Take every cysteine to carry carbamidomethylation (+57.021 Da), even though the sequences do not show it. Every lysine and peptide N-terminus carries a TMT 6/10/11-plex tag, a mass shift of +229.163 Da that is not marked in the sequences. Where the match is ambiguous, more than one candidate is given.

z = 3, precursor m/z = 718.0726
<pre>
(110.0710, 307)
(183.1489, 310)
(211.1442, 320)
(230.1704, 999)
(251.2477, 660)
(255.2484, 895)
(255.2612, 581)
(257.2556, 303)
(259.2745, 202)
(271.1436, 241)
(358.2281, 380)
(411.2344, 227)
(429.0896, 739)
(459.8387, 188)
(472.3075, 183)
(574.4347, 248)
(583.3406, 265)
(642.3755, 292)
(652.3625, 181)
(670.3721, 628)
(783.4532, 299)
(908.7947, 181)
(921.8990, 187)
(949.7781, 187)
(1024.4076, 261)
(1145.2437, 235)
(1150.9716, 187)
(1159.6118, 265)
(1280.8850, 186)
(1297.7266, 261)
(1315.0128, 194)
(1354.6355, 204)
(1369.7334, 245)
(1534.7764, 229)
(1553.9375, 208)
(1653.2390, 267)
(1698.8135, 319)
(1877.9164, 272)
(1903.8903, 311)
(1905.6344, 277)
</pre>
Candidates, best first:
  GAPQSLPLMESGTILPGVR (0.90)
Modified residues: only the fixed ones
Calculated monoisotopic mass: 2151.1925 Da
Intensity explained: 29%
Cleavages seen: 5 of 18
Protein: Disco-interacting protein 2 homolog Ba (A0A3Q2CGE2)
Organism: Cyprinodon variegatus
Neutral mass: 2151.196 Da
Stretches of unproven order: G1-A2, P3-Q4, P7-L8, M9-R19
What each peak is:
230.17,cleaved tag
670.37,b_5
358.23,b_2
783.45,b_6
642.38,a_5
583.34,b_4
1159.61,y_11
1369.73,y_13
411.23,y_4-NH3
652.36,b_5-H2O

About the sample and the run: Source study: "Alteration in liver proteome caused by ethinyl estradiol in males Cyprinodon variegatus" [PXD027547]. Biological source: Cyprinodon variegatus. Proteolysis was carried out with trypsin. Tandem mass spectra were obtained on LTQ Orbitrap Elite.